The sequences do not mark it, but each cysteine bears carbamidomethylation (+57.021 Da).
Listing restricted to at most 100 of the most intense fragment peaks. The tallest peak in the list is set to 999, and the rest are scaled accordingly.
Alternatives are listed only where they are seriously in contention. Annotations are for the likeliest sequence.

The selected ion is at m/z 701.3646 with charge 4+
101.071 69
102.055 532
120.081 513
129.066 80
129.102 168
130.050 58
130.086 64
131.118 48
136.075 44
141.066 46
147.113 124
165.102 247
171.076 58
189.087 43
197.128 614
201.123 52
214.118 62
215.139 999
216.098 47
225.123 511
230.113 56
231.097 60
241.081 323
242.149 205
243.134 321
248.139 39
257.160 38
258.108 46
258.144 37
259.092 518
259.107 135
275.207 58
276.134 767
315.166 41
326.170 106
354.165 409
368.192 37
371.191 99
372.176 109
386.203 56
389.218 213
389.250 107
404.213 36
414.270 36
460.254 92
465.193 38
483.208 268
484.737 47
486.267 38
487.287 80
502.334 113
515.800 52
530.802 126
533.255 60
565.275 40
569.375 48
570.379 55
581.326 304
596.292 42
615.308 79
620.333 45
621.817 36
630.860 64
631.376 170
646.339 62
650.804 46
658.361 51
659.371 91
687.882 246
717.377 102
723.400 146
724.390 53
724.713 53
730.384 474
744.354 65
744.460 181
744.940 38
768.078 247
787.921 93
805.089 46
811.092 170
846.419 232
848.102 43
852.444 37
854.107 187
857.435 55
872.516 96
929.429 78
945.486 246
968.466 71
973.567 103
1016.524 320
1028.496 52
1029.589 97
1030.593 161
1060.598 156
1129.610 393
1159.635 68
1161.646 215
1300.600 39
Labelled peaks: imm Q = 101.07 | a1 = 102.06 | int(AG) = 129.07 | y1-H2O = 129.10 | y1-NH3 = 130.09 | y1 = 147.11 | int(TS-H2O) = 171.08 | int(TS) = 189.09 | int(LS) = 201.12 | int(GGV) = 214.12 | a2 = 215.14 | b2-H2O = 225.12 | int(TQ) = 230.11 | int(EE-CO) = 231.10 | int(EE-H2O) = 241.08 | int(QI) = 242.15 | b2 = 243.13 | int(EAG) = 258.11 | int(GVT) = 258.14 | int(EE) = 259.09 | y2 = 275.21 | int(GGVT) = 315.17 | b3-H2O = 354.17 | int(QIE) = 371.19 | b3 = 372.18 | y3 = 389.25 | b4-H2O = 483.21 | b8-H2O^2 = 484.74 | int(LSER) = 486.27 | y8^2 = 487.29 | y4 = 502.33 | y9^2 = 530.80 | y10^2 = 581.33 | b5-H2O = 596.29 | y11^2 = 630.86 | y5 = 631.38 | y18^3 = 658.36 | y12^2 = 659.37 | y13^2 = 687.88 | y14^2 = 723.40 | y20^3 = 730.38 | y6 = 744.46 | y21^3 = 768.08 | y15^2 = 787.92 | y22^3 = 811.09 | y16^2 = 852.44 | y23^3 = 854.11 | y7 = 872.52 | b8-H2O = 968.47 | y8 = 973.57 | y9 = 1060.60 | y10 = 1161.65
Proposed sequence: ELEELSERLEEAGGVTSTQIELNKK
ID confidence: 0.99
Formula: C118H200N32O46; Monoisotopic mass: 2801.4294 Da; Precursor error: -0.1 ppm; Share of listed intensity explained: 60%; Source protein: Myosin-3 (MYH3, P11055); Precursor neutral mass: 2801.429 Da; Residues whose order the peaks leave open: E1-L2, S6-E7, R8-L9

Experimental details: Species of origin: Homo sapiens. Experimental condition: method: strong cation exchange fractionation; extract: strong cation exchange peptide fraction; fraction: SCX fraction 5. Digested with trypsin. The fragments were produced by HCD.